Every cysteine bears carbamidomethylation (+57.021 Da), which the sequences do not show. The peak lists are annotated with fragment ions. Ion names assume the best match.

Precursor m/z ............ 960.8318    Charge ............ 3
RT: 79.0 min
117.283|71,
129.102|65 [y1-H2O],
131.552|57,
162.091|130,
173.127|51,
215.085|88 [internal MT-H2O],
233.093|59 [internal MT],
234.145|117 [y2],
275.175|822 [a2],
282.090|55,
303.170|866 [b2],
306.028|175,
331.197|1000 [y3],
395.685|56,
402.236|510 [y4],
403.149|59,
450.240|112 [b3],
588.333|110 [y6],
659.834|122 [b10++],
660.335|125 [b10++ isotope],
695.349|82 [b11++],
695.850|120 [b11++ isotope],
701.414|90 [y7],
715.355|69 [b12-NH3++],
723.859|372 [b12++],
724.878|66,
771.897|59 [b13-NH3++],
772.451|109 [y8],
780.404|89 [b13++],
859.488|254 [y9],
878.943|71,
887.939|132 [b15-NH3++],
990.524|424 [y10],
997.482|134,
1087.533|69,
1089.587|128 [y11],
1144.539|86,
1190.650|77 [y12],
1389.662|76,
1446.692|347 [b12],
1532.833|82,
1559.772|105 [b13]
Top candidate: [Delta:H(2)C(2)]-IYFPIRDSWNAGIMTVMSALSVAPSK, probability 0.85
Modifications: an acetaldehyde adduct on the N-terminus
Theoretical neutral mass: 2879.4714 Da
Error: +0.8 ppm
Intensity explained: 84%
Bonds covered: 16 of 25
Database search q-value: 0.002
From protein: MICOS complex subunit MIC13 (MICOS13, Q5XKP0)
Location: 76-101
Taxon: Homo sapiens
Measured neutral mass: 2879.474 Da
Residues the ladder does not order: I1-Y2, P4-N10, S21-V22, S25-K26

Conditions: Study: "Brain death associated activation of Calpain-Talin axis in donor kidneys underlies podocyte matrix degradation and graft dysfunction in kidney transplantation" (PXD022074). Taxonomy: Homo sapiens. Recorded for this sample: run type: fraction series; material: kidney cortex biopsy, pooled; fraction: gel slice 23. Peptides were produced with trypsin as the protease. The data come from Q Exactive HF.